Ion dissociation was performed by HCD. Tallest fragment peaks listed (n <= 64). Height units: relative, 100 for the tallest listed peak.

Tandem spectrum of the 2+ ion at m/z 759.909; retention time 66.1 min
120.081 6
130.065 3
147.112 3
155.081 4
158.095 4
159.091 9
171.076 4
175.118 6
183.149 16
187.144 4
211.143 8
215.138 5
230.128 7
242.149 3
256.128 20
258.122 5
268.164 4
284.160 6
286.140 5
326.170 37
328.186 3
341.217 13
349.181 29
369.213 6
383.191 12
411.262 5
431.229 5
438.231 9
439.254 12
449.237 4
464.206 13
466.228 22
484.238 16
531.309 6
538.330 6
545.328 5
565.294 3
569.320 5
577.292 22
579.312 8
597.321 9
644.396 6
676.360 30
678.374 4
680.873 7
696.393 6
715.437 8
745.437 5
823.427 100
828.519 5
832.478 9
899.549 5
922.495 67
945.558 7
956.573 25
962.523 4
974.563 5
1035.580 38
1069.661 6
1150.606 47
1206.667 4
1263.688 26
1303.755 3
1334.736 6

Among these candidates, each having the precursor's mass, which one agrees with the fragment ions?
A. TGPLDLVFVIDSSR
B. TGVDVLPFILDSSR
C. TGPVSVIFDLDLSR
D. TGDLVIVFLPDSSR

A, that is, TGPLDLVFVIDSSR. Matched fragment ions of the b and y series: 16 for A, 5 for B, 4 for C and 4 for D.

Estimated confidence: 99%
Ion assignments: y(7) = 823.43, y(8) = 922.50, y(10) = 1150.61, y(9) = 1035.58, PLD internal = 326.17, y(6) = 676.36, y(3) = 349.18, y(11) = 1263.69, y(5) = 577.29, b(5)-H2O = 466.23, b(3) = 256.13, b(5) = 484.24, PL-CO internal = 183.15, a(4) = 341.22, y(4) = 464.21, PLDL internal = 439.25, GPLD internal = 383.19, b(6) = 597.32, b(6)-H2O = 579.31, PL internal = 211.14, y(12)^2 = 680.87, immonium F = 120.08, b(7) = 696.39, b(4) = 369.21, y(1) = 175.12, b(7)-H2O = 678.37, GPL internal = 268.16, GP internal = 155.08, DLV internal = 328.19